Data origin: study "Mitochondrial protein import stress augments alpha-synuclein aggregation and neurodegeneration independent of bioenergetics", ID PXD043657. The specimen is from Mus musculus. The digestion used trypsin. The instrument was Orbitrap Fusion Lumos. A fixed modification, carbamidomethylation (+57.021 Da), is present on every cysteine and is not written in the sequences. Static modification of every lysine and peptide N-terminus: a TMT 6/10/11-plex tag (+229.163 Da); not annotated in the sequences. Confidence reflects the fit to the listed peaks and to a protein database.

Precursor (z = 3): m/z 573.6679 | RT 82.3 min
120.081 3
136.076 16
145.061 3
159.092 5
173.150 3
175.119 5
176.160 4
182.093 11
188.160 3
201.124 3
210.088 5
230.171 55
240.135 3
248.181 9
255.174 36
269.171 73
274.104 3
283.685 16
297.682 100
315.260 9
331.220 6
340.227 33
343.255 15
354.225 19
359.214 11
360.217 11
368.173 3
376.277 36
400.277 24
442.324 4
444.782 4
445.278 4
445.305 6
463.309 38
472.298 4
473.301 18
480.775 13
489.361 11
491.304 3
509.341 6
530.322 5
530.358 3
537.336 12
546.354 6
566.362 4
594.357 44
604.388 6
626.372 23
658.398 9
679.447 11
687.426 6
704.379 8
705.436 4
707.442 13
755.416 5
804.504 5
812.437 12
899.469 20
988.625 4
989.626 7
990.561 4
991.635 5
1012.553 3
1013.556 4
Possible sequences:
1. LGHGLLSGEYSK - 0.99
PTMs: only the fixed ones | Intensity explained: 65% | Bonds covered: 11 of 11 | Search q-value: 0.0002 | Protein: Ubiquitin carboxyl-terminal hydrolase 5 (Usp5, P56399) | Residues: 380-391 | Protein's organism: Mus musculus | Measured neutral mass: 1717.982 Da
What each peak is: 136.076: Y immonium; 145.061: internal SG; 201.124: internal LS; 230.171: cleaved tag; 269.171: b3++; 274.104: internal SGE; 297.682: b4++; 315.260: a1+; 343.255: b1+; 354.225: b5++; 376.277: y1+; 400.277: b2+; 445.278: b7-H2O++; 463.309: y2+; 509.341: a3+; 537.336: b3+; 566.362: a4+; 594.357: b4+; 626.372: y3+; 679.447: a5+; 707.442: b5+; 755.416: y4+; 812.437: y5+; 899.469: y6+; 1012.553: y7+; 1013.556: y7+ isotope